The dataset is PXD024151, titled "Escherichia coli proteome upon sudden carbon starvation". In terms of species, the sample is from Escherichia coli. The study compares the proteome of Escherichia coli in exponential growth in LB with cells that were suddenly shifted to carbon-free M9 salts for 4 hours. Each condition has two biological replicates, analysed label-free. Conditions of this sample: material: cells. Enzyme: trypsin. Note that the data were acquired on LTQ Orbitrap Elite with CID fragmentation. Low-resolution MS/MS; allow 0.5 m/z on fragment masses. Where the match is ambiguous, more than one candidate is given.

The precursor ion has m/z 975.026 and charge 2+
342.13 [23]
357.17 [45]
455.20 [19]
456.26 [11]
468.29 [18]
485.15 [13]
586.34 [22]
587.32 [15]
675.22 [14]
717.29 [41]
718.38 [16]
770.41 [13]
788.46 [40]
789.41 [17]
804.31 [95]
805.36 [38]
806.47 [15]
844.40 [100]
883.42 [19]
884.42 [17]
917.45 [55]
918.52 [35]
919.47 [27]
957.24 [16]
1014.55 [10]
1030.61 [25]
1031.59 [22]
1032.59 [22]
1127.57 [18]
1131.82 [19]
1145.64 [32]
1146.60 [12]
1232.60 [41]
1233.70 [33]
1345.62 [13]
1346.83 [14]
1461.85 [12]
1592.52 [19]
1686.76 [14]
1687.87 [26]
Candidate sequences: {"YVPEDITTLLSMTQPLK": 0.99}
Modified residues: none
Molecular formula: C88H145N19O28S
Explained intensity: 70%
Taxon: Escherichia coli
Observed mass: 1948.037 Da
Assignments:
mz,ion
357.17,y3
485.15,y4
586.34,y5
804.31,y7
917.45,y8
1030.61,y9
1131.82,y10
1232.60,y11
1686.76,y15
844.40,y15²⁺
1032.59,b9
1145.64,b10
1592.52,b14
468.29,y4-NH3
342.13,b3-H2O
1014.55,b9-H2O
1127.57,b10-H2O
717.29,y6 or b6
1345.62,y12 or b12-H2O
805.36,y7 M+1
918.52,y8 M+1
1146.60,b10 M+1
1233.70,y11 M+1